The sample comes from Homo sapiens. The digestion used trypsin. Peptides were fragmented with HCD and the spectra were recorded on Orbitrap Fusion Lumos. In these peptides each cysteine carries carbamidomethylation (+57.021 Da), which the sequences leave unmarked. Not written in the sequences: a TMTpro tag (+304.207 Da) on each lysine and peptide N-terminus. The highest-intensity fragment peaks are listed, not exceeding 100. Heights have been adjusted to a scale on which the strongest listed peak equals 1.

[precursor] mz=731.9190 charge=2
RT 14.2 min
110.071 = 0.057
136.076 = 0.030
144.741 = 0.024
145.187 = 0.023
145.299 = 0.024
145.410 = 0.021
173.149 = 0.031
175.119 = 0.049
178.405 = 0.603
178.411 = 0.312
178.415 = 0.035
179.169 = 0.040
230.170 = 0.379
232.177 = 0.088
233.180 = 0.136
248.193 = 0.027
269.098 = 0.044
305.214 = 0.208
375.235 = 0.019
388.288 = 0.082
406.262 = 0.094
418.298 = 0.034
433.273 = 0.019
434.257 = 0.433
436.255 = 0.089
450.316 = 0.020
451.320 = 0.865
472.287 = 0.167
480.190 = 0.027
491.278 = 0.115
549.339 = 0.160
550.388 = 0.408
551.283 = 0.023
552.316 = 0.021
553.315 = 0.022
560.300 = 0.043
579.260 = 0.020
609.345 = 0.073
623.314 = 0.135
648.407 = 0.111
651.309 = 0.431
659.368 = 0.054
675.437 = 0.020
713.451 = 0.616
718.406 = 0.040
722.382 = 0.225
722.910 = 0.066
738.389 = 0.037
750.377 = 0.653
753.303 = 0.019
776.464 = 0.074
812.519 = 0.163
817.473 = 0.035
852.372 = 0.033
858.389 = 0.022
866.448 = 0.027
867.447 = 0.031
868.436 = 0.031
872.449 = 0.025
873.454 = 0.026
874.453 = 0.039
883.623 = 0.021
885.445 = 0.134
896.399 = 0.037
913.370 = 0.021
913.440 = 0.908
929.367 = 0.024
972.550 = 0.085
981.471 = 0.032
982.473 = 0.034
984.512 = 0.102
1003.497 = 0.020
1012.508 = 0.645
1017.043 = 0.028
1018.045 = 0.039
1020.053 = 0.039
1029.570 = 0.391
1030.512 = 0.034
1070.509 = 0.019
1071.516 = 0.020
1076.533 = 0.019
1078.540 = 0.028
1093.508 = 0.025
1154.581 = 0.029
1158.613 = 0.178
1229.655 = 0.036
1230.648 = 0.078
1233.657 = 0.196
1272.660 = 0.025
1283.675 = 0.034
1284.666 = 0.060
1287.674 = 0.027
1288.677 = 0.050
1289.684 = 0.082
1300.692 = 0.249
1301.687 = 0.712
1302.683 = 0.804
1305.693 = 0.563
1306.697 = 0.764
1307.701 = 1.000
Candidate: EGCVYVK
Probability correct: 0.90
Runners-up: none close
Modified residues: only the fixed ones; Bond coverage: 6 of 6; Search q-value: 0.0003; Order not fixed by the main ion series: none
Fragment annotation: 451.320 y1; 550.388 y2; 713.451 y3; 812.519 y4; 972.550 y5; 1029.570 y6; 434.257 b1; 491.278 b2; 651.309 b3; 750.377 b4; 913.440 b5; 1012.508 b6; 406.262 a1; 623.314 a3; 722.382 a4; 885.445 a5; 984.512 a6; 722.910 precursor-H2O++; 480.190 internal GCVY; 136.076 imm(Y); 305.214 tag ion